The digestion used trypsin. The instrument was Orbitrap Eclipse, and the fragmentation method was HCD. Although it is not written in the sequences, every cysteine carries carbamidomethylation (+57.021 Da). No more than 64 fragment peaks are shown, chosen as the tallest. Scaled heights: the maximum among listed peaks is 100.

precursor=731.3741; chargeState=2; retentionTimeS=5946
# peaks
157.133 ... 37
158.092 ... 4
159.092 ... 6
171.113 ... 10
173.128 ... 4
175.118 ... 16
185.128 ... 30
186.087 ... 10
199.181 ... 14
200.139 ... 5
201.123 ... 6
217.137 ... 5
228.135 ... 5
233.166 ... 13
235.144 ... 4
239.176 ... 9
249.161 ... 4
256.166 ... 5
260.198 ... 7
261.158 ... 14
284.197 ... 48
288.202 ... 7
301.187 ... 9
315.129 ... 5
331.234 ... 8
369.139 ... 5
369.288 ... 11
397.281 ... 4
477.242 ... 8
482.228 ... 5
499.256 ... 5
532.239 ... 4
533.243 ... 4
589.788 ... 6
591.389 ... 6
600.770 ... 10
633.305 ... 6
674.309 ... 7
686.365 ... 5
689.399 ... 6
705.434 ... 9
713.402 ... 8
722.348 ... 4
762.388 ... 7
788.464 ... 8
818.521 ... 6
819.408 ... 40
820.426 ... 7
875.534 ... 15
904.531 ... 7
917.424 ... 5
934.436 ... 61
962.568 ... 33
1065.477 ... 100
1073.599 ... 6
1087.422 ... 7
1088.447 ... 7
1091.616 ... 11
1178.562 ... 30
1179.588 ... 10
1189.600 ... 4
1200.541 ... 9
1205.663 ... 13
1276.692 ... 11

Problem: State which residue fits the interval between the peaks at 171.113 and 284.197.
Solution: Between the peaks lies a gap of 113.084, matching leucine or isoleucine (L/I), for which the residue mass is 113.084.

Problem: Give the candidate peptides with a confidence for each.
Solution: LGLIMDGCNSLLR (prob. 0.90)

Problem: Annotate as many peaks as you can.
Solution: y1 175.12 | y2 288.20 | y6 762.39 | y7 819.41 | y8 934.44 | y9 1065.48 | y9++ 533.24 | y10 1178.56 | y10++ 589.79 | b2 171.11 | b3 284.20 | b4 397.28 | y1-NH3 158.09 | y8-NH3 917.42 | a4 369.29 | internal SL-CO 173.13 | internal SL 201.12

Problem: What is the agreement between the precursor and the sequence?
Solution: The mass error is -9.8 ppm, as the calculated m/z is 731.3813.